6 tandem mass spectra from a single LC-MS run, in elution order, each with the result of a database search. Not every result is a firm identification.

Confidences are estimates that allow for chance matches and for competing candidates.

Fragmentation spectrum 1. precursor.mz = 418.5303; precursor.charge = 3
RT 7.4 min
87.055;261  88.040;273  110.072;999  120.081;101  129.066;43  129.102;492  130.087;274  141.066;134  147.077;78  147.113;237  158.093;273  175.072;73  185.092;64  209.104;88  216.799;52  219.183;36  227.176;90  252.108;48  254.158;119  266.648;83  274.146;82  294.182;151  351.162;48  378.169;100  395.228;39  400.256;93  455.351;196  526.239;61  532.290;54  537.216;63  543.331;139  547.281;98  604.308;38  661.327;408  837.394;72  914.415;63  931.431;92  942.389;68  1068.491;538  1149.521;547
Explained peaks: 147.11 is y1; 294.18 is y2; 395.23 is y3; 532.29 is y4; 266.65 is y4^2; 931.43 is y8; 1068.49 is y9; 129.10 is y1-18; 130.09 is y1-17; 914.42 is y8-17; 526.24 is y9-17^2; 942.39 is b9-18; 87.06 is a1; 158.09 is a2; 209.10 is internal AH; 252.11 is internal HN; 110.07 is imm(H); 120.08 is imm(F)
Putative peptide: NAHNNGNHTFK, probability 0.99
From protein: Pro-cathepsin H (CTSH, P09668) | Residues: 66-76 | Order not fixed by the main ion series: N1-A2, N4-N7

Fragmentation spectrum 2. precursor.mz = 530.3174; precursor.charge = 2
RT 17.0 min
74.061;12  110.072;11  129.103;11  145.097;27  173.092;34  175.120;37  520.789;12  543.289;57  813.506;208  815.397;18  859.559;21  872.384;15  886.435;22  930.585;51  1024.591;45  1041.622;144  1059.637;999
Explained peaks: 175.12 is y1; 859.56 is y7; 930.59 is y8; 173.09 is a2; 74.06 is imm(T)
Putative peptide: EATSIKRVR, probability 0.90
From protein: Queuine tRNA-ribosyltransferase accessory subunit 2 (QTRT2, Q9H974) | Residues: 153-161 | Order not fixed by the main ion series: T3-V8

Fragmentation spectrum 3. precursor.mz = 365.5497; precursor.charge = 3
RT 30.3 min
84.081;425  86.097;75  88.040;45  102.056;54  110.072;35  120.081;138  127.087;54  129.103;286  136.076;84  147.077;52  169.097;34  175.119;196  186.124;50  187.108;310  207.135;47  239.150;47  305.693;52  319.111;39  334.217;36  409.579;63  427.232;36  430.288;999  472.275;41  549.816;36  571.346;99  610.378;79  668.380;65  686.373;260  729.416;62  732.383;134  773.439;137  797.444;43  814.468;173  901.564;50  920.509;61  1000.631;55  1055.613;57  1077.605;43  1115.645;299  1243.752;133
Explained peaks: none made
Putative peptide: no confident match

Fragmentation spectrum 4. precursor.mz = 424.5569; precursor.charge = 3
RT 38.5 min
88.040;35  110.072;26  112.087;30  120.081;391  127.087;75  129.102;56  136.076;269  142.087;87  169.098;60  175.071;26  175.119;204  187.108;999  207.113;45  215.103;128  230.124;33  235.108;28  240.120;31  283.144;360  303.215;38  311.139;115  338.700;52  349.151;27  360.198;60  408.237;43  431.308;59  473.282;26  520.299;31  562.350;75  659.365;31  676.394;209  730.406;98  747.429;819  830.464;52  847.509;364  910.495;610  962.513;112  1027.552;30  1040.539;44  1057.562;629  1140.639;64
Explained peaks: 175.12 is y1; 303.22 is y2; 431.31 is y3; 562.35 is y4; 676.39 is y5; 338.70 is y5^2; 747.43 is y6; 910.50 is y7; 1057.56 is y8; 215.10 is b2; 659.37 is y5-17; 730.41 is y6-17; 1040.54 is y8-17; 88.04 is a1; 187.11 is a2; 207.11 is internal YA-28; 235.11 is internal YA; 283.14 is internal FY-28; 311.14 is internal FY; 349.15 is internal YAN; 112.09 is imm(R-17); 120.08 is imm(F); 136.08 is imm(Y)
Putative peptide: DVFYANMKKR, probability 0.99
From protein: Protein mono-ADP-ribosyltransferase PARP14 (PARP14, Q460N5) | Residues: 1377-1386 | Order not fixed by the main ion series: D1-V2

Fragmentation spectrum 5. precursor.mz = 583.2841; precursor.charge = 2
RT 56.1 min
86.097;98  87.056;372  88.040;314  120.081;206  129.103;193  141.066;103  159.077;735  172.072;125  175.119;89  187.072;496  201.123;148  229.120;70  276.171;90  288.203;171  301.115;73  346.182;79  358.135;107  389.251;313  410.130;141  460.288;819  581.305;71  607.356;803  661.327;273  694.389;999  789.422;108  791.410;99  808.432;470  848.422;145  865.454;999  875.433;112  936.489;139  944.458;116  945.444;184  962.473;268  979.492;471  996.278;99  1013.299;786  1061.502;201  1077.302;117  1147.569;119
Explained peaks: 288.20 is y2; 389.25 is y3; 460.29 is y4; 607.36 is y5; 694.39 is y6; 808.43 is y7; 865.45 is y8; 979.49 is y9; 187.07 is b2; 301.12 is b3; 358.14 is b4; 791.41 is y7-17; 848.42 is y8-17; 962.47 is y9-17; 88.04 is a1; 159.08 is a2; 172.07 is internal NG; 86.10 is imm(L/I); 87.06 is imm(N); 120.08 is imm(F)
Putative peptide: DANGNSFATRL, probability 0.60 / DANGNSFATRI, probability 0.40

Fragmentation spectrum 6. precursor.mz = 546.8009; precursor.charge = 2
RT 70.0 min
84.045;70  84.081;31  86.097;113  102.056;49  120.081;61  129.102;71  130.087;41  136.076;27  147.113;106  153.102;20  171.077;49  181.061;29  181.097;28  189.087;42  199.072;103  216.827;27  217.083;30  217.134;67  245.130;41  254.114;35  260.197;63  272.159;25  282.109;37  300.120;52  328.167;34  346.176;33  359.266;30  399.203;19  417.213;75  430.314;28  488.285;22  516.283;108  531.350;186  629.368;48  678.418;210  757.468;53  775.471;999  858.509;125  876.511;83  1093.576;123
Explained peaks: 147.11 is y1; 260.20 is y2; 359.27 is y3; 531.35 is y5; 678.42 is y6; 775.47 is y7; 217.08 is b2; 129.10 is y1-18; 130.09 is y1-17; 757.47 is y7-18; 858.51 is y8-18; 199.07 is b2-18; 300.12 is b3-18; 102.06 is a1; 189.09 is a2; 217.13 is internal PF-28; 245.13 is internal PF; 272.16 is internal TAV; 328.17 is internal TPF-18; 346.18 is internal TPF; 417.21 is internal PFTA; 516.28 is internal PFTAV; 629.37 is internal PFTAVL; 84.05 is imm(E-18); 84.08 is imm(K-17); 86.10 is imm(L/I); 120.08 is imm(F)
Putative peptide: ESTPFTAVLK, probability 0.99
From protein: Ubiquitin-fold modifier 1 (UFM1, P61960) | Residues: 25-34 | Order not fixed by the main ion series: E1-S2, T6-A7

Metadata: Sample organism: Homo sapiens. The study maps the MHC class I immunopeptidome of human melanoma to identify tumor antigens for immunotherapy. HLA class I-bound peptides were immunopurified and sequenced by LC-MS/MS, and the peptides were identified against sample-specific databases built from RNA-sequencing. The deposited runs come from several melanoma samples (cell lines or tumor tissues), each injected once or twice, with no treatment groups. Sample conditions: extract: MHC class I immunoprecipitated peptides. Protease: none. Instrument: orbitrap.